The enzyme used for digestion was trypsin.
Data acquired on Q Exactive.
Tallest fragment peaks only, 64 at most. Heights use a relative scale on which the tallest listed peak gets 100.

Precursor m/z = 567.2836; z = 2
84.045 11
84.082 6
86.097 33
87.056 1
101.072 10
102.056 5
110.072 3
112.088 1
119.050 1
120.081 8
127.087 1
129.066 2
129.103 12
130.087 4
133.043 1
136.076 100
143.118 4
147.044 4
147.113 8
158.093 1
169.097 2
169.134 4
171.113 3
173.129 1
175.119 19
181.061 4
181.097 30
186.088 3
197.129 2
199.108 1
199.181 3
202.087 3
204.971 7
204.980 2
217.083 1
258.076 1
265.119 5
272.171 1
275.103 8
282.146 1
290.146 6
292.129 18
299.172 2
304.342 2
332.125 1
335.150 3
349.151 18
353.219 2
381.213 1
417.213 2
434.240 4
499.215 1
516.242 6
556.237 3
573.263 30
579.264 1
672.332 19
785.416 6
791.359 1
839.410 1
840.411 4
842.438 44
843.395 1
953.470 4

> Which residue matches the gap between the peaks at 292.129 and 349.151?
gap=57.022; residue=glycine (G); residue mass=57.021

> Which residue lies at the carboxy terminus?
Arginine, R.

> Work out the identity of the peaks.
84.045 is Imm-E-H2O, 86.097 is Imm-L/I, 101.072 is Imm-Q, 102.056 is Imm-E, 112.088 is Imm-R-NH3, 136.076 is Imm-Y, 143.118 is GL-CO internal, 158.093 is y1-NH3, 171.113 is GL internal, 175.119 is y1, 186.088 is QG internal, 275.103 is b2-NH3, 290.146 is y2, 292.129 is b2, 299.172 is QGL internal, 332.125 is b3-NH3, 349.151 is b3, 499.215 is y4-NH3, 516.242 is y4, 556.237 is y5-NH3, 573.263 is y5, 672.332 is y6, 785.416 is y7, 842.438 is y8, 953.470 is y9-NH3

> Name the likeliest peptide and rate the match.
YQGLVGPEDR
Assignment confidence: 0.99